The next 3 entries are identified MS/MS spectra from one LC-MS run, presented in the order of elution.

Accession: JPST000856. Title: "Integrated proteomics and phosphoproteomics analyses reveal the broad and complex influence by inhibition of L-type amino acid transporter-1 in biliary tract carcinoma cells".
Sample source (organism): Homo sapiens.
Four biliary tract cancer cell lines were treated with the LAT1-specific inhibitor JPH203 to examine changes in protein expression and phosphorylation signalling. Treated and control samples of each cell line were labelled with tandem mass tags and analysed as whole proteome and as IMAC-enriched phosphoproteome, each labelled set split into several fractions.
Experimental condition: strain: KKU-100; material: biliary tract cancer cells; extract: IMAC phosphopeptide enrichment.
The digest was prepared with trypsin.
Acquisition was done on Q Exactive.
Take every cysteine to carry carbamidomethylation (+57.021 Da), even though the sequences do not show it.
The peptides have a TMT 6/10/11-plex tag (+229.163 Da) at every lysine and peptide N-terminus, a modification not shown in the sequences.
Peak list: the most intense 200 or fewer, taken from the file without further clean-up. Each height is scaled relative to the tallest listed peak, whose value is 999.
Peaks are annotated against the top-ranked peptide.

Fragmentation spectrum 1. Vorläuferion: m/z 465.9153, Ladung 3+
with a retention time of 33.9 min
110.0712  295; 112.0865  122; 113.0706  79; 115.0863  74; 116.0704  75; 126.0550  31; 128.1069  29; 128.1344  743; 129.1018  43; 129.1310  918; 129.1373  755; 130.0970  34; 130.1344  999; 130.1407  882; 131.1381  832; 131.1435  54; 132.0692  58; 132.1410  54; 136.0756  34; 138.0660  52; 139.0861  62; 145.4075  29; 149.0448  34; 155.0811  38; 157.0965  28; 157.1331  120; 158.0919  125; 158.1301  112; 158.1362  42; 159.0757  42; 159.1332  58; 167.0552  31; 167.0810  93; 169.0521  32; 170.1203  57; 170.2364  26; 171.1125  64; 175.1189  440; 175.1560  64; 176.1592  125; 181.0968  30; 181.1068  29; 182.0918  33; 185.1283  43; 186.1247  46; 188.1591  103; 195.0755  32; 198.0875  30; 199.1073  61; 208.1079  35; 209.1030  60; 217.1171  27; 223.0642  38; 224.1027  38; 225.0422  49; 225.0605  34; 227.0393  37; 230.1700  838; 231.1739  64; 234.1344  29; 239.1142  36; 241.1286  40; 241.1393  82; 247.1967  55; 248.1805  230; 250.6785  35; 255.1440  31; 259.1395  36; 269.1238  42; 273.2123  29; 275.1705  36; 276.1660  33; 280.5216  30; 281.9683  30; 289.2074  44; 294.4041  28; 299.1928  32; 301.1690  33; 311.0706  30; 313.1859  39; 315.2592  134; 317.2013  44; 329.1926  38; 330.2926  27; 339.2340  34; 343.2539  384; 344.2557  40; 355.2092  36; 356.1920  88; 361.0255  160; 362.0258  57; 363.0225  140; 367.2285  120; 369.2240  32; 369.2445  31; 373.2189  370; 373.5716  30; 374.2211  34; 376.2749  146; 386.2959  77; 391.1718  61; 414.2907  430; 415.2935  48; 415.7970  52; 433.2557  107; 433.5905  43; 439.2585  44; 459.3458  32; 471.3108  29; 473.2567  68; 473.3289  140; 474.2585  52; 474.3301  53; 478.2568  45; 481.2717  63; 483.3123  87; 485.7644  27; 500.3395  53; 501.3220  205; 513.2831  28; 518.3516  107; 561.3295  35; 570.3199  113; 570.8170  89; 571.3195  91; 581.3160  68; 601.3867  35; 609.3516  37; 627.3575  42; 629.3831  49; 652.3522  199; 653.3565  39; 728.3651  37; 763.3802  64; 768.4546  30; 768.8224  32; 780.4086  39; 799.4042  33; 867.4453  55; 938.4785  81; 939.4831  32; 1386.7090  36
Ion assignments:
- imm(R-NH3), 112.09
- tag reporter, 128.13
- tag reporter, 129.13
- tag reporter, 129.14
- tag reporter, 130.13
- tag reporter, 130.14
- tag reporter, 131.14
- tag reporter, 131.14
- tag reporter M+1, 132.14
- y1-NH3, 158.09
- y1, 175.12
- whole tag, 230.17
- whole tag M+1, 231.17
- y2-NH3, 259.14
- y2, 276.17
- a1, 315.26
- b1, 343.25
- b1 M+1, 344.26
- y3-H2O, 355.21
- y3-NH3, 356.19
- y3, 373.22
- y3 M+1, 374.22
- a2, 386.30
- b2, 414.29
- b2 M+1, 415.29
- prec-H3PO4+++, 433.26
- prec-H3PO4+++ M+1, 433.59
- a3, 473.33
- a3 M+1, 474.33
- y9-H3PO4++, 478.26
- b3-H2O, 483.31
- b3, 501.32
- a4, 601.39
- b4, 629.38
Proposed peptide: LASQAS[Phospho]RPTR
Confidence: firm
Modifications: phosphorylation on S6; Share of listed intensity explained: 60%; Bond coverage: 7 of 9

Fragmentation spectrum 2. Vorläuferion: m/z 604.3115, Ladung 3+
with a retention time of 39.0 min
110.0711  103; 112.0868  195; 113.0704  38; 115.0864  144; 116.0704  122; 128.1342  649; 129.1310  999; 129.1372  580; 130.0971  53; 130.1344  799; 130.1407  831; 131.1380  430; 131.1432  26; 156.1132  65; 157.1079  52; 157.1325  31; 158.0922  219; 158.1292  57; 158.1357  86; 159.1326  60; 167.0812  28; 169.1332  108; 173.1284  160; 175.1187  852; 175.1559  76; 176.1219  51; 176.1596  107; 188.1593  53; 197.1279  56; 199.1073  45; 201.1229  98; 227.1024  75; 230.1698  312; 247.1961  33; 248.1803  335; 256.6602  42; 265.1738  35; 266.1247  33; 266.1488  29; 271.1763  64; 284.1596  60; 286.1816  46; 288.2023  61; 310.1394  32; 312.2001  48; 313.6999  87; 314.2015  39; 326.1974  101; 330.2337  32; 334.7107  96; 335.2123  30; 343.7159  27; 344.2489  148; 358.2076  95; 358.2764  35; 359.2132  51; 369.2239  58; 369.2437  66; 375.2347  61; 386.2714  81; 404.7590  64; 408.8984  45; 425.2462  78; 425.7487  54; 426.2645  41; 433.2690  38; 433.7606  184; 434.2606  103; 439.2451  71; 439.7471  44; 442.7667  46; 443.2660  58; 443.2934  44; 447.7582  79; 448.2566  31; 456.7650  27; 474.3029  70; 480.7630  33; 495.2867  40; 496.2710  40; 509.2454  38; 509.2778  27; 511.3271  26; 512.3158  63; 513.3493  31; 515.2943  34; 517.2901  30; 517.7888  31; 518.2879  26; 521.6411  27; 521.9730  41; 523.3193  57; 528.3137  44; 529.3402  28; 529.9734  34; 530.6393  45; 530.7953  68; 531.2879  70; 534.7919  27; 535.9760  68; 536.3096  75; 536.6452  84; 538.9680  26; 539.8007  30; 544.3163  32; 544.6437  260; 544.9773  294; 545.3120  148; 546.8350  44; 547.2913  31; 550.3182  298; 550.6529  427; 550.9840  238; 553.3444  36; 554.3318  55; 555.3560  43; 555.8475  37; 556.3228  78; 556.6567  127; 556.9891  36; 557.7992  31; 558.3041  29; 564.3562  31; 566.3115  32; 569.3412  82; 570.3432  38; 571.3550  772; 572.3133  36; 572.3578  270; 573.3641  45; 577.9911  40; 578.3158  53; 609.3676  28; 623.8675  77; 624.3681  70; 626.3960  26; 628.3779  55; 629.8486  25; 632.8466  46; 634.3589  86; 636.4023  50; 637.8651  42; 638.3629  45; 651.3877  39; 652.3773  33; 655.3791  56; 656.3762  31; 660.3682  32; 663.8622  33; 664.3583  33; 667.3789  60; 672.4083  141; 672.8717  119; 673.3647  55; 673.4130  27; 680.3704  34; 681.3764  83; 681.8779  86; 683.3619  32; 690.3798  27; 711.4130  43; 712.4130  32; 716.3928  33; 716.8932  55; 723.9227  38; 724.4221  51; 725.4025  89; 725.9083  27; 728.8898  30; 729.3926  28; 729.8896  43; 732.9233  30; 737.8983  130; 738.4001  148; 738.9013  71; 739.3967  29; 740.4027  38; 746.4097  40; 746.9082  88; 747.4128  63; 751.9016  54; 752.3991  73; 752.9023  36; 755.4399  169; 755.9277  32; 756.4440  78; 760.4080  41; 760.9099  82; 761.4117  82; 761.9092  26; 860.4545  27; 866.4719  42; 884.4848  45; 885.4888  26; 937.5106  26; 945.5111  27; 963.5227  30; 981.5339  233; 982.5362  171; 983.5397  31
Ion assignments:
- imm(R-NH3), 112.09
- tag reporter, 128.13
- tag reporter, 129.13
- tag reporter, 129.14
- tag reporter, 130.13
- tag reporter, 130.14
- tag reporter, 131.14
- tag reporter, 131.14
- y1-H2O, 157.11
- y1-NH3, 158.09
- y1, 175.12
- y1 M+1, 176.12
- whole tag, 230.17
- b3-H3PO4++, 256.66
- internal PVS-H2O, 266.15
- y2-NH3, 271.18
- internal PVS, 284.16
- y5++, 286.18
- y2, 288.20
- b4-H3PO4++, 334.71
- b4-H3PO4++ M+1, 335.21
- y3-NH3, 358.21
- a1, 358.28
- y3-NH3 M+1, 359.21
- y3, 375.23
- b1, 386.27
- b2-NH3, 426.26
- b2, 443.29
- b6-H3PO4++, 447.76
- b6-H3PO4++ M+1, 448.26
- y4, 474.30
- b3-H3PO4, 512.32
- y5-H2O, 553.34
- y5-NH3, 554.33
- y5, 571.36
- y5 M+1, 572.36
- y5 M+2, 573.36
- y6-NH3, 655.38
- y6, 672.41
- y6 M+1, 673.41
- y7-CH4SO, 755.44
- y7-CH4SO M+1, 756.44
- y8-CH4SO, 884.48
- y8-CH4SO M+1, 885.49
- y9-CH4SO, 981.53
- y9-CH4SO M+1, 982.54
- y9-CH4SO M+2, 983.54
Proposed peptide: RGS[Phospho]RPEM[Oxidation]TPVSLR
Confidence: firm
Modifications: phosphorylation on S3 and oxidation on M7; Share of listed intensity explained: 48%; Bond coverage: 8 of 12

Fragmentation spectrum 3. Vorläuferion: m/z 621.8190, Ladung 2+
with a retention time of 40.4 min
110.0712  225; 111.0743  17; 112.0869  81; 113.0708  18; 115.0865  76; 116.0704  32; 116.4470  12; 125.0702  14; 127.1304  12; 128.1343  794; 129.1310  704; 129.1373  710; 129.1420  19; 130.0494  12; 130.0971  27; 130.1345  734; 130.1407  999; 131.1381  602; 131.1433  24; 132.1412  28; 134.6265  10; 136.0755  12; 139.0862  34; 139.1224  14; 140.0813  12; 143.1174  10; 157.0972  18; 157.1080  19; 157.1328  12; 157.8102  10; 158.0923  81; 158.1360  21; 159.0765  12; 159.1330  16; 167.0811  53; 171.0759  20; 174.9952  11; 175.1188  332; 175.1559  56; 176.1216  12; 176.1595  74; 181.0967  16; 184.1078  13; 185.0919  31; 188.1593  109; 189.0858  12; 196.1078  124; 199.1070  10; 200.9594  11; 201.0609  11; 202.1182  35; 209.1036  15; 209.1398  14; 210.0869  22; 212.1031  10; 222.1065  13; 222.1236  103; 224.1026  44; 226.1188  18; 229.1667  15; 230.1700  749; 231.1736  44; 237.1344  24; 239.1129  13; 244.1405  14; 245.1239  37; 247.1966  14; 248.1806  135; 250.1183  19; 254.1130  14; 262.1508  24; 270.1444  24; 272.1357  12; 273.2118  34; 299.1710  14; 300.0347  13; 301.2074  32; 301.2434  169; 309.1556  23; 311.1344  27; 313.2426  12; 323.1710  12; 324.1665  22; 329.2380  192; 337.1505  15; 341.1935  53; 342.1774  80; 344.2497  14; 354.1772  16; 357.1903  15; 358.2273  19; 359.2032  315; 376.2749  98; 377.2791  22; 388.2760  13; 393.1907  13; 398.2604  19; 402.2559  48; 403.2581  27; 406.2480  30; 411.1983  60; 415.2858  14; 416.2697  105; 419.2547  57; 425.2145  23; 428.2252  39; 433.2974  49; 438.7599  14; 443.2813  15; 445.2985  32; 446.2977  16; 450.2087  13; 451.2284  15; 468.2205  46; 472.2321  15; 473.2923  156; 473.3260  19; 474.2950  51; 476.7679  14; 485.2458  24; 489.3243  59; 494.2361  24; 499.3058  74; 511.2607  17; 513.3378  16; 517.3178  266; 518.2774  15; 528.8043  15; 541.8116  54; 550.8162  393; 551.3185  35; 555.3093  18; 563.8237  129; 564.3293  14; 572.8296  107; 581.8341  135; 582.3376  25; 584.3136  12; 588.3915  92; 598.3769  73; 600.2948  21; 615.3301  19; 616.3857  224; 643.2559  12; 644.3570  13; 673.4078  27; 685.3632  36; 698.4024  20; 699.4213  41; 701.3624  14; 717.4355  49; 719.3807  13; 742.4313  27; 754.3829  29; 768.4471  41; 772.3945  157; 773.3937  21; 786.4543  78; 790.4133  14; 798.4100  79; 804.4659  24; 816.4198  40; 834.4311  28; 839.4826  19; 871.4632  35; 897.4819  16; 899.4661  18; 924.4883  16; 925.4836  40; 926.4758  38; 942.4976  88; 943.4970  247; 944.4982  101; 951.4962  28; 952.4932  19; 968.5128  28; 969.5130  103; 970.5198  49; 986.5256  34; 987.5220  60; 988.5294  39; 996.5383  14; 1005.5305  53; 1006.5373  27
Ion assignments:
- imm(R-NH3), 112.09
- tag reporter, 127.13
- tag reporter, 128.13
- tag reporter, 129.13
- tag reporter, 129.14
- tag reporter, 129.14
- tag reporter, 130.13
- tag reporter, 130.14
- tag reporter, 131.14
- tag reporter, 131.14
- tag reporter M+1, 132.14
- y1-H2O, 157.11
- y1-NH3, 158.09
- y1, 175.12
- y1 M+1, 176.12
- whole tag, 230.17
- whole tag M+1, 231.17
- y2-H2O, 244.14
- y2-NH3, 245.12
- y2, 262.15
- a1, 301.24
- b1, 329.24
- y3-H2O, 341.19
- y3-NH3, 342.18
- y3, 359.20
- a2, 388.28
- b2-H2O, 398.26
- b2, 416.27
- y4-H3PO4, 428.23
- a3, 489.32
- b3-H2O, 499.31
- b3, 517.32
- prec-H3PO4++, 572.83
- a4, 588.39
- b4-H2O, 598.38
- b4, 616.39
- b5-H2O, 699.42
- b5, 717.44
- b6-H3PO4, 786.45
- y8-H3PO4, 816.42
Proposed peptide: VSTVTS[Phospho]PSR
Confidence: firm
Modifications: phosphorylation on S6; Share of listed intensity explained: 60%; Bond coverage: 8 of 8